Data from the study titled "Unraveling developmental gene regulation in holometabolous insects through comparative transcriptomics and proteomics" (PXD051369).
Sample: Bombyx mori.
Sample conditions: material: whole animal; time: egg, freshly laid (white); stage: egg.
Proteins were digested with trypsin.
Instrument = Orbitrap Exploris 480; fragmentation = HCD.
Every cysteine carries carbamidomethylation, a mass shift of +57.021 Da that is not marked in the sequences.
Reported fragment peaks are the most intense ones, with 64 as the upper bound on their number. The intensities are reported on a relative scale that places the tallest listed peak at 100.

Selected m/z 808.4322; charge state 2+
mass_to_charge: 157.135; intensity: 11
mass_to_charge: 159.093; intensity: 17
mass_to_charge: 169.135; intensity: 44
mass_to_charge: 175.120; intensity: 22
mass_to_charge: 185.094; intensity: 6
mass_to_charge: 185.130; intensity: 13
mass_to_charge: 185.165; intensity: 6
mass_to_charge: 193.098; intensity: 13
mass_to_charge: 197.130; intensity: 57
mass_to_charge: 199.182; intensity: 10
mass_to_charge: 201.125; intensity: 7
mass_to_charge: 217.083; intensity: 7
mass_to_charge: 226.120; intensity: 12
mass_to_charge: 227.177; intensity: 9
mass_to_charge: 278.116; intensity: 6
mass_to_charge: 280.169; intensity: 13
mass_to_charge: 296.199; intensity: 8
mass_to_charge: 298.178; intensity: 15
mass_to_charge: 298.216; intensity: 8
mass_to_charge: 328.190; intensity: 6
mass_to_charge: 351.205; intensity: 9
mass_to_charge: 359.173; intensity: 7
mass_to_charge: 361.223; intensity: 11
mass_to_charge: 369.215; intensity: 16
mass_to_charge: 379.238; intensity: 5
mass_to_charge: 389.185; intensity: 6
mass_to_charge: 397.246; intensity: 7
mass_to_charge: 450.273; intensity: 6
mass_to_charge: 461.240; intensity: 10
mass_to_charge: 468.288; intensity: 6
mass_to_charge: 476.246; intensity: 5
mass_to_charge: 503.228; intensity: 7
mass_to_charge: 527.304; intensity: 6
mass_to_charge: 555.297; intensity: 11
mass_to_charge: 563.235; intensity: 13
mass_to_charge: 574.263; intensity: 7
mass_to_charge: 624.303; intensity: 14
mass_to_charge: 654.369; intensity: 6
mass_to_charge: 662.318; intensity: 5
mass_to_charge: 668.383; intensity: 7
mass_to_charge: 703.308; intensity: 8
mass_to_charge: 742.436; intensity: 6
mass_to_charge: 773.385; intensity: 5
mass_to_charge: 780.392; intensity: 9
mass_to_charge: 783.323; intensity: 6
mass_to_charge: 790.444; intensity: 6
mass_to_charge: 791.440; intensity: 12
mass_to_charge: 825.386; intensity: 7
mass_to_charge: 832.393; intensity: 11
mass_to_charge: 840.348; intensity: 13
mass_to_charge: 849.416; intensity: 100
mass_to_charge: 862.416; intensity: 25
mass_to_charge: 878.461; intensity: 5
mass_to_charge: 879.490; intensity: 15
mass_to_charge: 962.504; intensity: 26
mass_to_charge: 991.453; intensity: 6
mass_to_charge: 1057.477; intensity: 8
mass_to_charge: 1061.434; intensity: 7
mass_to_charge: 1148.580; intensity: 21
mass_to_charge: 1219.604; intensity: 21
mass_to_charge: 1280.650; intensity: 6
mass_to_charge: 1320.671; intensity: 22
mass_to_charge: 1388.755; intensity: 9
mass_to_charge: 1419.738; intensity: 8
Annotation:
y(4) 461.240
y(5) 624.303
y(7) 849.416
y(8) 962.504
y(9) 1148.580
y(10) 1219.604
y(11) 1320.671
y(12) 1419.738
b(2) 197.130
b(3) 296.199
b(4) 397.246
b(5) 468.288
b(6) 654.369
y(7)-NH3 832.393
b(4)-H2O 379.238
b(5)-H2O 450.273
a(2) 169.135
internal VT 201.125
internal PQ 226.120
internal YN 278.116
internal PVT-H2O 280.169
internal PVT 298.178
internal TAW 359.173
internal PVTA 369.215
internal PQY 389.185
internal PQYN 503.228
internal PVTAW 555.297
internal PQYNA 574.263
internal PVTAWL 668.383
internal PQYNAE 703.308
W immonium 159.093
Peptide candidates:
#1 VPVTAWLPQYNAEK - 99%
Chemical formula: C76H114N18O21 | Calculated monoisotopic mass: 1614.8406 Da | Precursor error: +5.7 ppm | Bonds covered: 8 of 13 | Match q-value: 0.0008 | Source protein: Sodium-independent sulfate anion transporter (101746424, A0A8R2AQJ9) | Location: 54-67 | Protein's organism: Bombyx mori | Observed mass: 1614.850 Da